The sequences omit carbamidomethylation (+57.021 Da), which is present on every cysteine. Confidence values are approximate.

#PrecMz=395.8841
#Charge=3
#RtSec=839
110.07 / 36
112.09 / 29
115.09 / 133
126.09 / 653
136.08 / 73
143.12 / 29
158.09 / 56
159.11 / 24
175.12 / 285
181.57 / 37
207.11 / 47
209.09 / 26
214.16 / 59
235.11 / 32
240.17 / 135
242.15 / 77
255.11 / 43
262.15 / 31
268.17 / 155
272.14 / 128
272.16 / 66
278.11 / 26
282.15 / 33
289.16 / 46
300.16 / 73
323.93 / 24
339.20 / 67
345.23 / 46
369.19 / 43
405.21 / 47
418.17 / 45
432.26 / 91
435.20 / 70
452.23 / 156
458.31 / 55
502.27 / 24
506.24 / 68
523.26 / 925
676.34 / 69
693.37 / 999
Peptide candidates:
  RPDANSIK(+42.01)SR, 90%
Calculated monoisotopic mass: 1184.6262 Da
Intensity explained: 24%
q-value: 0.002
Species: Saccharomyces cerevisiae
Precursor neutral mass: 1184.630 Da
Order not shown by the fragments: R1-D3, A4-I7
Fragment annotation: 126.09 is imm. K(ac)-NH3, 175.12 is y_1, 432.26 is y_3, 158.09 is y_1-NH3, 369.19 is b_3, 262.15 is y_2, 112.09 is imm. R-NH3, 143.12 is imm. K(ac)

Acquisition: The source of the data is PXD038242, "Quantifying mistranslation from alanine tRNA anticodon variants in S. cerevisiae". Sampled organism(s): Saccharomyces cerevisiae. Sample details: material: cells; medium: medium lacking leucine and uracil. Digest: trypsin. Spectra were acquired by HCD fragmentation; the instrument was Orbitrap Eclipse.